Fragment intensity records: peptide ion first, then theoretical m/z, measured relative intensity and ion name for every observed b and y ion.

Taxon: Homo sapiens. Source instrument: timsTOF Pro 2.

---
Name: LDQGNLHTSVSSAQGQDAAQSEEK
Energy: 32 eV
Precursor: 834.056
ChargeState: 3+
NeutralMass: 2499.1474
productMz: [276.155, 405.198, 440.220, 492.230, 503.228, 531.739, 533.270, 576.786, 595.768, 620.289, 620.302, 631.286, 655.820, 674.802, 691.326, 718.318, 719.850, 748.360, 762.363, 767.853, 778.384, 811.369, 812.390, 861.892, 869.903, 877.390, 879.432, 905.422, 930.422, 940.940, 986.964, 1004.970, 1005.448, 1062.470, 1065.532, 1072.496, 1136.525, 1152.564, 1190.528, 1194.039, 1239.596, 1310.634, 1438.692]
relInt: [43.5, 55.1, 68.8, 89.8, 54.3, 89.1, 42.0, 54.3, 69.6, 72.5, 47.8, 84.8, 48.6, 55.8, 58.0, 63.0, 91.3, 44.9, 51.5, 68.1, 34.8, 34.1, 49.3, 58.7, 65.2, 39.8, 8.0, 48.6, 42.7, 54.3, 56.5, 100.0, 56.5, 64.5, 30.4, 40.6, 28.3, 26.1, 55.1, 79.7, 23.2, 15.9, 42.7]
annotation: ["y2", "y3", "b8²⁺", "y4", "y9²⁺", "y10²⁺", "b10²⁺", "b11²⁺", "y11²⁺", "y5", "b12²⁺", "y12²⁺", "b13²⁺", "y13²⁺", "y6", "y14²⁺", "b14²⁺", "b15²⁺", "y7", "y15²⁺", "b7", "y16²⁺", "b16²⁺", "y17²⁺", "b17²⁺", "y8", "b8", "b18²⁺", "y18²⁺", "b19²⁺", "y19²⁺", "b20²⁺", "y9", "y10", "b10", "y21²⁺", "y22²⁺", "b11", "y11", "y23²⁺", "b12", "b13", "b14"]

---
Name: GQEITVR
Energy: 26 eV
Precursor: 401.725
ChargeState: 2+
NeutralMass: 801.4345
productMz: [274.187, 315.130, 375.235, 428.214, 488.319, 617.362]
relInt: [14.0, 18.9, 25.9, 5.8, 29.9, 100.0]
annotation: ["y2", "b3", "y3", "b4", "y4", "y5"]

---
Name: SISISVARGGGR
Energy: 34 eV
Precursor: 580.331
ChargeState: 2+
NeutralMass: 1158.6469
productMz: [288.155, 346.183, 672.390, 759.422, 814.478, 871.500, 872.506, 959.538, 985.543]
relInt: [91.8, 70.4, 47.9, 29.6, 56.1, 55.1, 100.0, 19.4, 68.4]
annotation: ["b3", "y4", "y7", "y8", "b8", "b9", "y9", "y10", "b11"]

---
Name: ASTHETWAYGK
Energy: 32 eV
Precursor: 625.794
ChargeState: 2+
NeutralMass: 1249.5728
productMz: [367.198, 397.183, 438.235, 526.226, 624.314, 627.273, 725.362, 813.353, 854.404, 884.390, 991.463, 1047.453, 1092.511, 1104.474]
relInt: [43.7, 38.9, 21.4, 100.0, 42.1, 21.4, 46.8, 45.2, 86.5, 71.4, 19.8, 32.5, 19.8, 41.3]
annotation: ["y3", "b4", "y4", "b5", "y5", "b6", "y6", "b7", "y7", "b8", "y8", "b9", "y9", "b10"]

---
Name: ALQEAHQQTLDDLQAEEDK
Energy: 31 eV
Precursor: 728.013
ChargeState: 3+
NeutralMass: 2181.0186
productMz: [313.187, 360.164, 391.182, 416.706, 442.230, 453.725, 474.219, 504.249, 513.267, 520.225, 531.733, 560.791, 588.275, 591.262, 618.304, 638.799, 650.326, 675.818, 719.321, 732.360, 766.857, 778.384, 796.389, 831.908, 832.405, 835.387, 870.905, 896.429, 906.443, 935.427, 947.432, 999.456, 1007.490, 1018.464, 1055.998, 1062.459, 1120.575, 1175.543, 1235.601, 1276.590, 1350.628, 1404.649, 1463.713, 1532.708]
relInt: [9.3, 16.2, 12.9, 21.6, 11.2, 19.6, 18.1, 87.1, 17.9, 25.2, 12.7, 48.9, 24.4, 63.6, 30.8, 17.9, 19.2, 100.0, 82.1, 13.1, 13.1, 9.1, 13.2, 16.2, 38.3, 17.2, 36.4, 6.7, 21.3, 62.7, 24.4, 99.6, 20.0, 5.4, 16.0, 56.2, 9.7, 35.1, 4.3, 12.5, 6.5, 9.3, 8.2, 6.9]
annotation: ["b3", "y6²⁺", "y3", "y7²⁺", "b4", "b8²⁺", "y8²⁺", "b9²⁺", "b5", "y4", "y9²⁺", "b10²⁺", "y10²⁺", "y5", "b11²⁺", "y11²⁺", "b6", "b12²⁺", "y6", "b13²⁺", "y13²⁺", "b7", "b14²⁺", "b15²⁺", "y7", "y14²⁺", "y15²⁺", "b16²⁺", "b8", "y16²⁺", "y8", "y17²⁺", "b9", "b18²⁺", "y18²⁺", "y9", "b10", "y10", "b11", "y11", "b12", "y12", "b13", "y13"]

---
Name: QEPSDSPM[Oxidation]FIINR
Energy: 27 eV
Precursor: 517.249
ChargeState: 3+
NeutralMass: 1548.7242
productMz: [402.246, 453.747, 515.330, 554.776, 644.252, 646.819, 662.398, 809.434, 888.340, 906.487]
relInt: [58.6, 69.3, 17.1, 100.0, 42.8, 33.6, 33.6, 25.7, 27.1, 17.9]
annotation: ["y3", "y7²⁺", "y4", "y9²⁺", "b6", "y11²⁺", "y5", "y6", "b8", "y7"]